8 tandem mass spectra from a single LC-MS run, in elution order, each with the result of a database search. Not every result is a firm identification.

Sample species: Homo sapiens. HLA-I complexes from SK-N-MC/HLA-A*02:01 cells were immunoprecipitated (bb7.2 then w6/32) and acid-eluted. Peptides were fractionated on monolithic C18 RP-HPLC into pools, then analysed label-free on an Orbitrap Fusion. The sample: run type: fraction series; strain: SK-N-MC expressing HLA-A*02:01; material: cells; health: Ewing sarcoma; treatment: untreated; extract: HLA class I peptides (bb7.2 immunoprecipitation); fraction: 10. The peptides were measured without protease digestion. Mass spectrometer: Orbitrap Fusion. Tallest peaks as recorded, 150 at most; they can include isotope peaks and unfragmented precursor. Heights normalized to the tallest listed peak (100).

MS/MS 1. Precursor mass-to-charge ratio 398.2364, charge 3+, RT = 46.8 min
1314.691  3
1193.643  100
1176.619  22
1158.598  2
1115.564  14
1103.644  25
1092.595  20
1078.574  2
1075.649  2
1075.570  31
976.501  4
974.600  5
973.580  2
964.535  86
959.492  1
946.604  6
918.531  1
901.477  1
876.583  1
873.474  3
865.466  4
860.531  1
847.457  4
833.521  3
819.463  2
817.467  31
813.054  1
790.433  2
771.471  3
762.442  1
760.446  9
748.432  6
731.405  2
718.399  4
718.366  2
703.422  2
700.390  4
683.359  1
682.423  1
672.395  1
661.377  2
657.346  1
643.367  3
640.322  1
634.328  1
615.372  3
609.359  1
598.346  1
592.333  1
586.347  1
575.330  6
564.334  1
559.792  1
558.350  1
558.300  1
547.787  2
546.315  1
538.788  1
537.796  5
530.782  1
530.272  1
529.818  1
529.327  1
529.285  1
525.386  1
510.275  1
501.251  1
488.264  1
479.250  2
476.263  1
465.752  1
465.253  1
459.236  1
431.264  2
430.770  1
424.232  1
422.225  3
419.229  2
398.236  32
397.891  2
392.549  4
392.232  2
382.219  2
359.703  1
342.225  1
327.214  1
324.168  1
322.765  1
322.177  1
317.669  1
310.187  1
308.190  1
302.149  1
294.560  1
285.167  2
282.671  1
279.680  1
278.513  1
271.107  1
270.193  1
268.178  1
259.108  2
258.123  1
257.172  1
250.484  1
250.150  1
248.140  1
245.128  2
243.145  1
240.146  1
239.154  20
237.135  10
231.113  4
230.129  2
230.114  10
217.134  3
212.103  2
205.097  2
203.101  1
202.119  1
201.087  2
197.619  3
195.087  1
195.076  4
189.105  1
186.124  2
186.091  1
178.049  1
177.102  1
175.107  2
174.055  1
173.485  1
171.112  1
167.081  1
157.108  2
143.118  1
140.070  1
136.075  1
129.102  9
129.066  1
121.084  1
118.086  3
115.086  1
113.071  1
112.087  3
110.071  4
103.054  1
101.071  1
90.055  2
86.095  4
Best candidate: RQHGIRLLEA
Assignment confidence: 0.90
PTMs: none | Backbone bonds with an ion: 8 of 9 | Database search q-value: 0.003 | From protein: Plectin (PLEC, Q15149) | Precursor neutral mass: 1191.687 Da
Annotation:
398.236	p^3
1103.644	b9
748.432	b6
946.604	a8
974.600	b8
110.071	immonium H
86.095	immonium L/I
112.087	immonium R-NH3
771.471	y7
422.225	b3
479.250	b4
201.087	y2-H2O
731.405	b6-NH3
90.055	y1
431.264	b7^2
1075.649	a9
392.232	p-H2O^3
285.167	b2
101.071	immonium Q
203.101	b3-NH3^2
592.333	b5
257.172	a2
564.334	a5

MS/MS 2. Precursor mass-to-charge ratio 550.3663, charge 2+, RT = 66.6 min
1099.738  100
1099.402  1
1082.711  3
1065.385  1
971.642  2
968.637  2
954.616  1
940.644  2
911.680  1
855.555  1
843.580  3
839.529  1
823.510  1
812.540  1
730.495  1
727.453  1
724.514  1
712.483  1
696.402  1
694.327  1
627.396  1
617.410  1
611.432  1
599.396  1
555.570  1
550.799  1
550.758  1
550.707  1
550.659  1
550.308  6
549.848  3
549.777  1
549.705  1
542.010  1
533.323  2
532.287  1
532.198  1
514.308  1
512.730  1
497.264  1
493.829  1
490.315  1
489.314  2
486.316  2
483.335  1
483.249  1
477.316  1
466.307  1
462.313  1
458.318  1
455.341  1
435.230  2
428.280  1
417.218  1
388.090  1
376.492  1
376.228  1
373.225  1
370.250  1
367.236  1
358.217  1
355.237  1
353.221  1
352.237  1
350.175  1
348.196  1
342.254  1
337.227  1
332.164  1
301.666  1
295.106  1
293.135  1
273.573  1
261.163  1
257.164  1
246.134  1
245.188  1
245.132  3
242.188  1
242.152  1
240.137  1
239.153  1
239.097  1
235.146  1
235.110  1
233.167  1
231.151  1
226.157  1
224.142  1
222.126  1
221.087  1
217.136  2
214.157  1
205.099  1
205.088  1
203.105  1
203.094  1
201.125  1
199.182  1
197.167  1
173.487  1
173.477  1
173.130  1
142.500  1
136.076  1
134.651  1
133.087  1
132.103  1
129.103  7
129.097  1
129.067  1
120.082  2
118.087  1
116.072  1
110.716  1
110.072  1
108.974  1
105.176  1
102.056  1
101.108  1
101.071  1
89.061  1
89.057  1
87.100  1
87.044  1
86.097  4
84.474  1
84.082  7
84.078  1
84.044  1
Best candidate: KQIIKPFIL
Assignment confidence: 0.90
PTMs: none | Backbone bonds with an ion: 7 of 8 | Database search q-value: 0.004 | From protein: SWI/SNF-related matrix-associated actin-dependent regulator of chromatin subfamily A containing DEAD/H box 1 (SMARCAD1, Q9H4L7) | Precursor neutral mass: 1098.718 Da
Annotation:
1099.738	p
84.082	immonium K-NH3
86.097	immonium L/I
843.580	y7
971.642	y8
489.314	y4
968.637	b8
120.082	immonium F
940.644	a8
617.410	y5
240.137	b2-NH3
483.335	b4
370.250	b3
239.153	b2-H2O
132.103	y1
954.616	y8-NH3
730.495	y6
855.555	b7
611.432	b5
257.164	b2
245.188	y2
466.307	b4-NH3
233.167	b4-H2O^2
353.221	b3-NH3
84.044	immonium Q-NH3
352.237	b3-H2O
428.280	b7^2
101.108	a1
101.071	immonium Q
455.341	a4
342.254	a3
87.100	immonium L/I 13C
490.315	y4 13C

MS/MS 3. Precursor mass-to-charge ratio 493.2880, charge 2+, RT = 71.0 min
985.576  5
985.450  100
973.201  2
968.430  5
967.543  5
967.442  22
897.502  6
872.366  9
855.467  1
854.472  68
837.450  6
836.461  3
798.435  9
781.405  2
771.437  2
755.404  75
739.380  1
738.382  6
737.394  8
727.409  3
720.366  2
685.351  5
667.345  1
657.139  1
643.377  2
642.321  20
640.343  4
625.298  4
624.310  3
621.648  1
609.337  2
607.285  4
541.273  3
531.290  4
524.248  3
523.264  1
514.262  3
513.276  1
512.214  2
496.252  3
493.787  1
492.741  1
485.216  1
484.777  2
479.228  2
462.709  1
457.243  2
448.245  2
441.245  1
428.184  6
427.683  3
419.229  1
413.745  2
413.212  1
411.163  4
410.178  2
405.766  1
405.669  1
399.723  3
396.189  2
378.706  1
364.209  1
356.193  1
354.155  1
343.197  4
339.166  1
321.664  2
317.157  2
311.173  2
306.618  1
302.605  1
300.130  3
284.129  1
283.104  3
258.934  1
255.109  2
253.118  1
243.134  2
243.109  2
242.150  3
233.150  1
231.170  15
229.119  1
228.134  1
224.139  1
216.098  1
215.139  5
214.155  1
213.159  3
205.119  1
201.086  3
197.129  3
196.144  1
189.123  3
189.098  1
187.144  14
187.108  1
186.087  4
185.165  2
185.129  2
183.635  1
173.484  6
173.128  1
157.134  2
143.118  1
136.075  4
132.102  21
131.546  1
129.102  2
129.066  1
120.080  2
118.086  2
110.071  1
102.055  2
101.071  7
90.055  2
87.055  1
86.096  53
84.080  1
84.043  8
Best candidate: TLQGGGQIVL
Assignment confidence: 0.98
PTMs: none | Backbone bonds with an ion: 7 of 9 | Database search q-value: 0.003 | From protein: Nuclear respiratory factor 1 (NRF1, Q16656) | Precursor neutral mass: 984.561 Da
Annotation:
755.404	b8
854.472	b9
86.096	immonium L/I
132.102	y1
642.321	b7
231.170	y2
187.144	a2
84.043	immonium Q-NH3
737.394	b8-H2O
101.071	immonium Q
738.382	b8-NH3
837.450	b9-NH3
215.139	b2
625.298	b7-NH3
343.197	b3
186.087	internal QG
624.310	b7-H2O
300.130	internal QGGG
242.150	internal LQ
197.129	b2-H2O
496.252	b6-H2O
727.409	a8
514.262	b6
836.461	b9-H2O
213.159	y2-H2O
243.109	internal QGG
771.437	y8
457.243	b5
484.777	p-NH3^2
643.377	y7
356.193	internal LQGG
214.155	internal LQ-CO
739.380	b8-NH3 13C

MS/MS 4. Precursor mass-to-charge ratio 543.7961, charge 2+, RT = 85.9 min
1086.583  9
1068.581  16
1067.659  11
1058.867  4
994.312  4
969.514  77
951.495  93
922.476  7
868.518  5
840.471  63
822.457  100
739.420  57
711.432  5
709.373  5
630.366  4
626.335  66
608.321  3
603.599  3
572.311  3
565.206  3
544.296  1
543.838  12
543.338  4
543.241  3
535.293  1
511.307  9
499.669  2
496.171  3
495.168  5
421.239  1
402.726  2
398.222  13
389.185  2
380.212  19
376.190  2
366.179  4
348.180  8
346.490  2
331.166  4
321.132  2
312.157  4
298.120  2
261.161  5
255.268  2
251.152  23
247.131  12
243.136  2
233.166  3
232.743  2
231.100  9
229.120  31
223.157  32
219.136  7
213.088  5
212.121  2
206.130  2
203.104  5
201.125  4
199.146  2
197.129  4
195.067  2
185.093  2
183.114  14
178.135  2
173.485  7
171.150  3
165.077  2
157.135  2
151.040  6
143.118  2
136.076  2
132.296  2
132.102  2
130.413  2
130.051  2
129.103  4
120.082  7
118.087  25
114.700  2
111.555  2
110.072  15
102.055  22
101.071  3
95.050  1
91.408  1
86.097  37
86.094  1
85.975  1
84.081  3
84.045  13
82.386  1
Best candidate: HIFIDITEV
Assignment confidence: 0.95
PTMs: none | Backbone bonds with an ion: 7 of 8 | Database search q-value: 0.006 | From protein: Uncharacterized protein C5orf34 (C5orf34, Q96MH7) | Precursor neutral mass: 1085.578 Da
Annotation:
822.457	b7-H2O
951.495	b8-H2O
969.514	b8
626.335	b5
840.471	b7
739.420	b6
86.097	immonium L/I
223.157	a2
229.120	y2-H2O
118.087	y1
251.152	b2
102.055	immonium E
380.212	b3-H2O
110.072	immonium H
398.222	b3
84.045	immonium E-H2O
247.131	y2
231.100	internal TE
511.307	b4
348.180	y3
120.082	immonium F
213.088	internal TE-H2O
261.161	internal IF
203.104	internal TE-CO
233.166	internal IF-CO
608.321	b5-H2O
376.190	internal FID

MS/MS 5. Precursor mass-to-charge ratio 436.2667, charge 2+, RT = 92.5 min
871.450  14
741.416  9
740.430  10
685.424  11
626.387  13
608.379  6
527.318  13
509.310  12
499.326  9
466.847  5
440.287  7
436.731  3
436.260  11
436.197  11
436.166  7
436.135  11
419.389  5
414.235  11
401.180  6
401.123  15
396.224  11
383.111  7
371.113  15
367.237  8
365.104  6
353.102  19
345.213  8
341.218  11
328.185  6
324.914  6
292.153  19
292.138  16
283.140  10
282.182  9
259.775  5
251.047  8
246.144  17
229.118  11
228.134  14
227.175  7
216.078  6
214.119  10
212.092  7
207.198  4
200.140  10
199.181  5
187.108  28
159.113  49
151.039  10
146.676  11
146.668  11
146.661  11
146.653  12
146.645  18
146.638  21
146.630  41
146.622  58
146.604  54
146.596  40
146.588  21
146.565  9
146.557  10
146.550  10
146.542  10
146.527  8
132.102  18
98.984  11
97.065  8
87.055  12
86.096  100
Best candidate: SVGGLIVNL
Assignment confidence: 0.90
PTMs: none | Backbone bonds with an ion: 5 of 8 | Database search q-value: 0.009 | From protein: Proton-coupled zinc antiporter SLC30A5 (SLC30A5, Q8TAD4) | Precursor neutral mass: 870.519 Da
Annotation:
86.096	immonium L/I
159.113	a2
187.108	b2
132.102	y1
246.144	y2
228.134	y2-H2O
527.318	b6
626.387	b7
87.055	immonium N
509.310	b6-H2O
396.224	b5-H2O
414.235	b5
229.118	y2-NH3
685.424	y7
341.218	internal GGLI
283.140	b4-H2O
740.430	b8
214.119	internal VGG
499.326	a6
345.213	y3
440.287	y4-H2O
328.185	y3-NH3
608.379	b7-H2O

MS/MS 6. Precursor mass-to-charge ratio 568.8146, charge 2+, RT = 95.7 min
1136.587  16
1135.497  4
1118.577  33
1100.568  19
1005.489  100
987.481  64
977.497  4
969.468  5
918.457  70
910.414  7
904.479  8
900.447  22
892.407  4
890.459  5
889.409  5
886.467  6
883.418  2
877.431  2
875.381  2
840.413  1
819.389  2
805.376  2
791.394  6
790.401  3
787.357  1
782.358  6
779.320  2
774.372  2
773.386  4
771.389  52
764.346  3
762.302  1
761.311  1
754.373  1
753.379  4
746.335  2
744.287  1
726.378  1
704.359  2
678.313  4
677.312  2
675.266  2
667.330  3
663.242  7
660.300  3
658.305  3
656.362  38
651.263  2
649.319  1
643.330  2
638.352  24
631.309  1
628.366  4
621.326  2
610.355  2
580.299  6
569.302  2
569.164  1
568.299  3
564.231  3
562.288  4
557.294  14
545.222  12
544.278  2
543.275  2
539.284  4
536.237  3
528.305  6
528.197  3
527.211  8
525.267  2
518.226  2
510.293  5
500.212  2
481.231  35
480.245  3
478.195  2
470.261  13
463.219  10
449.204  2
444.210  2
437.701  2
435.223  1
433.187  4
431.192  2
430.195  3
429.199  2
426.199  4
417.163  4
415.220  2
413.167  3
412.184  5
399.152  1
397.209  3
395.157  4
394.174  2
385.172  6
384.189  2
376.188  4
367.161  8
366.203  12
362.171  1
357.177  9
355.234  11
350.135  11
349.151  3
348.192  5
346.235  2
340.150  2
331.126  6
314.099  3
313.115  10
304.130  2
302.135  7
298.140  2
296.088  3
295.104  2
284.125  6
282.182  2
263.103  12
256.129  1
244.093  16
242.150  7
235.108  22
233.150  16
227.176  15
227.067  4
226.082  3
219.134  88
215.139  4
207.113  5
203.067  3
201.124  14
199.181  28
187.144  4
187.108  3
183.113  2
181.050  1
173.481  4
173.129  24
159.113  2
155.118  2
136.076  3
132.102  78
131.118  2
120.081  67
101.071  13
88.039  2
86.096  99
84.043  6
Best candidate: SLAYNEIITI
Assignment confidence: 0.85
PTMs: none | Backbone bonds with an ion: 6 of 9 | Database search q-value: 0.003 | From protein: Acetyl-CoA carboxylase 1 (ACACA, Q13085) | Precursor neutral mass: 1135.615 Da
Annotation:
86.096	immonium L/I
132.102	y1
173.129	a2
233.150	y2
201.124	b2
904.479	b8
886.467	b8-H2O
84.043	immonium E-H2O
791.394	b7
678.313	b6
215.139	y2-H2O
773.386	b7-H2O
136.076	immonium Y
660.300	b6-H2O
774.372	b7-NH3
346.235	y3
183.113	b2-H2O
435.223	b4

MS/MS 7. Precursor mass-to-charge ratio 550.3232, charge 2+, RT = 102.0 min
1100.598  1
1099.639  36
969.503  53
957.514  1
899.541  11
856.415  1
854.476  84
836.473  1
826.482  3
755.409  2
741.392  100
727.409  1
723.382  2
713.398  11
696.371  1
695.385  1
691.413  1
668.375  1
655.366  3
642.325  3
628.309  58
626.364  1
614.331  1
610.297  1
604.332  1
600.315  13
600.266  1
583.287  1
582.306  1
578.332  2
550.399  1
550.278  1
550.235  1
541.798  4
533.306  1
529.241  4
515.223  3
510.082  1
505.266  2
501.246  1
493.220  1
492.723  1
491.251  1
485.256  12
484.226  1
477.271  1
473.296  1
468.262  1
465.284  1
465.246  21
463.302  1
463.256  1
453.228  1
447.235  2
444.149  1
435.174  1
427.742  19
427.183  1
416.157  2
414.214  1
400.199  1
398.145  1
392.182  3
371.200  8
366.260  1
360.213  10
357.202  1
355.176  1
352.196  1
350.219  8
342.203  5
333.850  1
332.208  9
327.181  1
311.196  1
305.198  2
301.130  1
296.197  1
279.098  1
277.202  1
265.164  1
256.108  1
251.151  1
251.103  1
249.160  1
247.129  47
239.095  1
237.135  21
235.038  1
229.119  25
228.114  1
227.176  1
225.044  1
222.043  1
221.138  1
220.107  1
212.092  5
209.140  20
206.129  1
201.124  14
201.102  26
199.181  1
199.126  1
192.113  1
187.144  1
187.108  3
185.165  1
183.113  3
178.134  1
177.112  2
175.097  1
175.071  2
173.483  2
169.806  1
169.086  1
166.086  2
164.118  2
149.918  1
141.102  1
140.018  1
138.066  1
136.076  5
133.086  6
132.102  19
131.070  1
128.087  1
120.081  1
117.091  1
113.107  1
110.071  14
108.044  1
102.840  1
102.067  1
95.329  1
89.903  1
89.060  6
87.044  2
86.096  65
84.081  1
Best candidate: unidentified
Precursor neutral mass: 1098.632 Da
Seems to contain ions of: HVIDYILDL/2 at m/z 550.80, with y1 132.102, b2 237.135, y2 247.129, b3 350.219, y3 360.213, b4 465.246, y4 473.296, b5 628.309, b6 741.392, b7 854.476, b8 969.503

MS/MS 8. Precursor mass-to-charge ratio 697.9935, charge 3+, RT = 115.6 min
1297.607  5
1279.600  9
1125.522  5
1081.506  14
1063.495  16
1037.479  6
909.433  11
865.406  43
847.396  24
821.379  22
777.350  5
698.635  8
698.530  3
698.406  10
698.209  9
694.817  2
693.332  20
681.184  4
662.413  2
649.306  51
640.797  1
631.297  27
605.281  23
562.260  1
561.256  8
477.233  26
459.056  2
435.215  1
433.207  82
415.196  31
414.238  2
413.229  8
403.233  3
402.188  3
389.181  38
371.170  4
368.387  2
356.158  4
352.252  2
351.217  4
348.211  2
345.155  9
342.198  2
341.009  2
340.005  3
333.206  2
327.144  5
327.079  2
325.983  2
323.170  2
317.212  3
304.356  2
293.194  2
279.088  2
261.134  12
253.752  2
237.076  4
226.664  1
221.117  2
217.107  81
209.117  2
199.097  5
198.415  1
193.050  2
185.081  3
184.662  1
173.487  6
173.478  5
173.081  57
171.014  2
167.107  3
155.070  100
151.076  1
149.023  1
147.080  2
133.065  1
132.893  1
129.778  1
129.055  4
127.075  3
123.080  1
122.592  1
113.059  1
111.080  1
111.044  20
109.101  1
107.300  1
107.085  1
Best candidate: unassigned
Precursor neutral mass: 2090.959 Da